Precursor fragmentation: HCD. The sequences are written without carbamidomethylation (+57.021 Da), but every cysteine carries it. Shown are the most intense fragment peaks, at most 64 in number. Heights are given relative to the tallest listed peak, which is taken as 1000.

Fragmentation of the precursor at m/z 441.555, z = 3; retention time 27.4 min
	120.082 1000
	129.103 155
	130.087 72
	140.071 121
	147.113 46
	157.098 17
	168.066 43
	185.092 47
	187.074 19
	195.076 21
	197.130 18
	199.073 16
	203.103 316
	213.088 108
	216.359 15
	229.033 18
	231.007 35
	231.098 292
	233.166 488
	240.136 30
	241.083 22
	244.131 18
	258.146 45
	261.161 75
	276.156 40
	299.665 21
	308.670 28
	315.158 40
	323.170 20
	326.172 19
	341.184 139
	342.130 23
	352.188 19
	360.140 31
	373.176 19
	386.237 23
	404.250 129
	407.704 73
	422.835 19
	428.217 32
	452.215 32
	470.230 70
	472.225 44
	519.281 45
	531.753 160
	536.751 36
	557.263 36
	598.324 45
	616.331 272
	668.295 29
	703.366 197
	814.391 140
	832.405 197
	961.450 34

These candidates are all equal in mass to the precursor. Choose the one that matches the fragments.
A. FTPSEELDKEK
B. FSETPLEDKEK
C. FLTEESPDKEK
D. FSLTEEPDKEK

C, that is, FLTEESPDKEK. Compare the matched b and y ions: 4 for A, 4 for B, 12 for C and 6 for D.

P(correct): 99%
Peak labels: 120.082 (F immonium), 129.103 (y1-18), 130.087 (y1-17), 147.113 (y1), 157.098 (SP-28 internal), 185.092 (SP internal), 203.103 (TE-28 internal), 213.088 (PD internal), 231.098 (TE internal), 233.166 (a2), 244.131 (DK internal), 258.146 (y2-18), 261.161 (b2), 276.156 (y2), 299.665 (y5-18(2+)), 308.670 (y5(2+)), 341.184 (PDK internal), 342.130 (TEE-18 internal), 352.188 (y6(2+)), 360.140 (TEE internal), 386.237 (y3-18), 404.250 (y3), 407.704 (y7-18(2+)), 428.217 (SPDK internal), 472.225 (y8-18(2+)), 519.281 (y4), 531.753 (y9(2+)), 598.324 (y5-18), 616.331 (y5), 703.366 (y6), 814.391 (y7-18), 832.405 (y7), 961.450 (y8)